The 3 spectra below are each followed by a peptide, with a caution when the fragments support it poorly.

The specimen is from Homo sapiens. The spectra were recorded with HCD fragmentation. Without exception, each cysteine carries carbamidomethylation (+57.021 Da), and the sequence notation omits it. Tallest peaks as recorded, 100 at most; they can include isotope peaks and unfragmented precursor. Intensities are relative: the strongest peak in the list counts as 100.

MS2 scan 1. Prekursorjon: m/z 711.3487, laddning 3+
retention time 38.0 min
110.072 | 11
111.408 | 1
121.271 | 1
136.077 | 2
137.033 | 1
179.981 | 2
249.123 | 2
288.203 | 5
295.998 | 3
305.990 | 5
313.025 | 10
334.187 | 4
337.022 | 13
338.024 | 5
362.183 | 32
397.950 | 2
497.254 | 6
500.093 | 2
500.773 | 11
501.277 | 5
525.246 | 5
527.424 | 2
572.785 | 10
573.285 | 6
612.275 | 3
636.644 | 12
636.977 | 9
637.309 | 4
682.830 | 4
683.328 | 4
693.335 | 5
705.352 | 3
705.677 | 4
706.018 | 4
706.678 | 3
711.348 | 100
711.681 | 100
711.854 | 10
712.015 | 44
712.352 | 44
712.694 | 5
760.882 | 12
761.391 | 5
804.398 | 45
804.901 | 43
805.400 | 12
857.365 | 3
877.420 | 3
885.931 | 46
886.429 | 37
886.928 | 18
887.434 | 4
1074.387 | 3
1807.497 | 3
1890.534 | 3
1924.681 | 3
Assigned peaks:
immonium H	110.072
immonium Y	136.077
TF internal	249.123
a3	334.187
b3	362.183
y9++	500.773
y9++ 13C	501.277
b4	525.246
b5	612.275
y16+++	636.644
y16+++ 13C	636.977
y16+++ 13C2	637.309
b6-H2O	693.335
p-H2O+++	705.352
p-NH3+++	705.677
p+++	711.348
p+++ 13C	711.681
p+++ 13C2	712.015
p+++ 13C3	712.352
y13++	760.882
y13++ 13C	761.391
y14++	804.398
y14++ 13C	804.901
y14++ 13C2	805.400
y15-NH3++	877.420
y15++	885.931
y15++ 13C	886.429
y15++ 13C2	886.928
y15++ 13C3	887.434
Peptide: (-17.03)-QLHYSVYEEARHGTFVGR (possible, 60%)

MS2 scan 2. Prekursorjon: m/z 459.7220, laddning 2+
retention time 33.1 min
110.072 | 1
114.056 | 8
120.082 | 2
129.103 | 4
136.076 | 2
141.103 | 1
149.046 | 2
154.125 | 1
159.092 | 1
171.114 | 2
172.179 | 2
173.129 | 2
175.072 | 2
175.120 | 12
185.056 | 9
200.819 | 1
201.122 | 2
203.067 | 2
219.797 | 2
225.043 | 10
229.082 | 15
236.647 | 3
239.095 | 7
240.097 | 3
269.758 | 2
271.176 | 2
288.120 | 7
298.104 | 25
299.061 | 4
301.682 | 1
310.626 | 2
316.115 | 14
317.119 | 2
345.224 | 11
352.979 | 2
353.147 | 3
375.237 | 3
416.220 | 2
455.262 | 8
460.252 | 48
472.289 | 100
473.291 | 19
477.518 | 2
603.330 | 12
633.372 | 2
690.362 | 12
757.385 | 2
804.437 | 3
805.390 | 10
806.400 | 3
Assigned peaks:
b1	114.056
SL-CO internal	173.129
DS-CO internal	175.072
y1	175.120
DS-H2O internal	185.056
SL internal	201.122
DS internal	203.067
b2	229.082
y4++	236.647
y2-NH3	271.176
a3	288.120
b3-H2O	298.104
b3	316.115
b3 13C	317.119
y3	375.237
y4-NH3	455.262
y4	472.289
y4 13C	473.291
y5	603.330
y6	690.362
y7	805.390
y7 13C	806.400
Peptide: (+42.01)-ADSMPSLR (confident, 99%)
Mass error: +1.9 ppm | Intensity explained: 69% | Bonds covered: 6 of 7 | From protein: F-box/WD repeat-containing protein 1A (BTRC, Q9Y297)

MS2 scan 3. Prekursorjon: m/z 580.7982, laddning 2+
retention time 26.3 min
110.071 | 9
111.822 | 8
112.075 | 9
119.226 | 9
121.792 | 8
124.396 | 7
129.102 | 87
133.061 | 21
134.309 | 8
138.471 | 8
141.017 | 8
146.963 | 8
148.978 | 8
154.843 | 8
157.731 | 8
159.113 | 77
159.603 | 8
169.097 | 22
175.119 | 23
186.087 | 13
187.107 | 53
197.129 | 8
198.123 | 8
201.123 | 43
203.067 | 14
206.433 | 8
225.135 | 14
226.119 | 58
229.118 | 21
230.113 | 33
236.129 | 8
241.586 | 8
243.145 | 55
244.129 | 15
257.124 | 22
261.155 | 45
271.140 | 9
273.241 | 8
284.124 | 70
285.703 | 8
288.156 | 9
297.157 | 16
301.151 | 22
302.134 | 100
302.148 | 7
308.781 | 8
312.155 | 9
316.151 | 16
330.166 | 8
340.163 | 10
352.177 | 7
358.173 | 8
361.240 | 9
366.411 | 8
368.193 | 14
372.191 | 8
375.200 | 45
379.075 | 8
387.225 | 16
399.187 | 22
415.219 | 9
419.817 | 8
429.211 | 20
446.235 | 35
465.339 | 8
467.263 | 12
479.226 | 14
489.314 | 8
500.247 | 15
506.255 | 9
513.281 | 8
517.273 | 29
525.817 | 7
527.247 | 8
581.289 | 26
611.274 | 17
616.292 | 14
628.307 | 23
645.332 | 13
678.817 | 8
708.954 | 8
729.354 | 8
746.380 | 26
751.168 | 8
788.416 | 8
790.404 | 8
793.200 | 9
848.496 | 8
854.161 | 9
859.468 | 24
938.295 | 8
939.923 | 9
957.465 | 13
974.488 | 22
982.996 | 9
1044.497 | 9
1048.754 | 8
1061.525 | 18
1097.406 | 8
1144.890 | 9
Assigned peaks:
y1	133.061
a2	159.113
b2-H2O	169.097
AN internal	186.087
b2	187.107
DL-CO internal	201.123
SD internal	203.067
DL internal	229.118
TQ internal	230.113
y2-H2O	243.145
y2-NH3	244.129
AAN internal	257.124
y2	261.155
QAA internal	271.140
b3-H2O	284.124
TQA internal	301.151
b3	302.134
DLT-H2O internal	312.155
SDL internal	316.151
DLT internal	330.166
y3-NH3	358.173
TQAA internal	372.191
y3	375.200
a4	387.225
b4	415.219
y4-NH3	429.211
y4	446.235
y5-NH3	500.247
b10-NH3++	506.255
y5	517.273
y6-NH3	628.307
y6	645.332
y7-NH3	729.354
y7	746.380
y8	859.468
y9-NH3	957.465
y9	974.488
y10-NH3	1044.497
y10	1061.525
Peptide: VSDLTQAANKN (confident, 99%)
Mass error: -1.3 ppm | Intensity explained: 59% | Bonds covered: 10 of 10 | From protein: Desmin (DES, P17661)